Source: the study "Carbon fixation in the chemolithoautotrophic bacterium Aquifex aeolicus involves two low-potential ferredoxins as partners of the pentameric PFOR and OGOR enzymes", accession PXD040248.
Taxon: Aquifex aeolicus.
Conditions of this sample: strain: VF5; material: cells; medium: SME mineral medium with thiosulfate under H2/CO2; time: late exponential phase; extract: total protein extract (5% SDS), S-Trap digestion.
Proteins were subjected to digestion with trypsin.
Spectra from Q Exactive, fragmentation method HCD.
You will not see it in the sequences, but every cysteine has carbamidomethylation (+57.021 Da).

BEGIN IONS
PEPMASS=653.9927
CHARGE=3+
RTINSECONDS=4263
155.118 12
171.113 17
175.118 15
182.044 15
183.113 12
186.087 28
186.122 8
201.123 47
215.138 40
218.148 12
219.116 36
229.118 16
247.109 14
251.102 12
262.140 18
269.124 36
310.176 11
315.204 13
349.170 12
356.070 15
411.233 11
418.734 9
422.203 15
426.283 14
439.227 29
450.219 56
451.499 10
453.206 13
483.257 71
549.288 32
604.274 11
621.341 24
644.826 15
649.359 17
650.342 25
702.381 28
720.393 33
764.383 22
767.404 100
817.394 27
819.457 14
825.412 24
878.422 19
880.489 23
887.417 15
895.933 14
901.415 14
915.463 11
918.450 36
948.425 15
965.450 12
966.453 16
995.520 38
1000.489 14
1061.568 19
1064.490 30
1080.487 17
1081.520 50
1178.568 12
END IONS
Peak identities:
ion	m/z
y2	262.14
y3	349.17
y4	450.22
y5	549.29
y6	650.34
y7	764.38
y8	878.42
y9	965.45
y10	1080.49
b2	171.11
b4	426.28
b7	767.40
b8	880.49
b9	995.52
y9-NH3	948.43
b11-H2O	1178.57
Sequences that fit:
* GIVRPEDIDSNNTVTSDK, probability 99%
Elemental formula: C80H134N24O33
Organism: Aquifex aeolicus
Neutral mass: 1958.956 Da
Residues whose order the peaks leave open: G1-I2, V3-R4, P5-D7, D17-K18